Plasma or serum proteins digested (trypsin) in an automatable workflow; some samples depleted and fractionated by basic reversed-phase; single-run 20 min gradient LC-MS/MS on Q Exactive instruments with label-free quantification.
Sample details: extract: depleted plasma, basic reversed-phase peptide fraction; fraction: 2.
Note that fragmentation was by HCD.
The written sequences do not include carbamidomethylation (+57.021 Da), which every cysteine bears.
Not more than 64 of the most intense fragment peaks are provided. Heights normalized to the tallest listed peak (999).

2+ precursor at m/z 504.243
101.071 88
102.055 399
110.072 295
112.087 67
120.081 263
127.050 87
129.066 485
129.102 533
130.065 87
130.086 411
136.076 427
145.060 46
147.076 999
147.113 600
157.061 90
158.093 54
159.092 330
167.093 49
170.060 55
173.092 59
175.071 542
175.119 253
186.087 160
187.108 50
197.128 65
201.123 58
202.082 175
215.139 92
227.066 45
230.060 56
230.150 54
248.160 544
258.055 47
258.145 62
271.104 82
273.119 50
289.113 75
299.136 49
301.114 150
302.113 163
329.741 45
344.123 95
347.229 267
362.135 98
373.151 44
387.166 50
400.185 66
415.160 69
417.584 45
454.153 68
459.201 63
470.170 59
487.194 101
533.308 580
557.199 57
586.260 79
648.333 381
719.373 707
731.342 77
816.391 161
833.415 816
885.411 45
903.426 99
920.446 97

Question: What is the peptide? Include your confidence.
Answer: {"SSNADWVTK": 0.99}

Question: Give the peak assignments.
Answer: 147.113 (y1 +K), 248.160 (y2 +T), 347.229 (y3 +V), 533.308 (y4 +W), 648.333 (y5 +D), 719.373 (y6 +A), 833.415 (y7 +N), 920.446 (y8 +S), 175.071 (b2 +SS), 289.113 (b3 +N), 129.102 (y1-18), 130.086 (y1-17), 230.150 (y2-18), 816.391 (y7-17), 903.426 (y8-17), 157.061 (b2-18), 271.104 (b3-18), 147.076 (a2), 158.093 (internal NA-28), 186.087 (internal NA), 201.123 (internal VT), 202.082 (internal SN), 273.119 (internal SNA), 301.114 (internal NAD), 302.113 (internal DW), 373.151 (internal ADW), 487.194 (internal NADW), 159.092 (imm. W)

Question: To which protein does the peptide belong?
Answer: Complement factor B (CFB, P00751), residues 329 to 337.

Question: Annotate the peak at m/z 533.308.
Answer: m/z 533.308 represents y4, namely the last 4 residues (WVTK), charge 1+.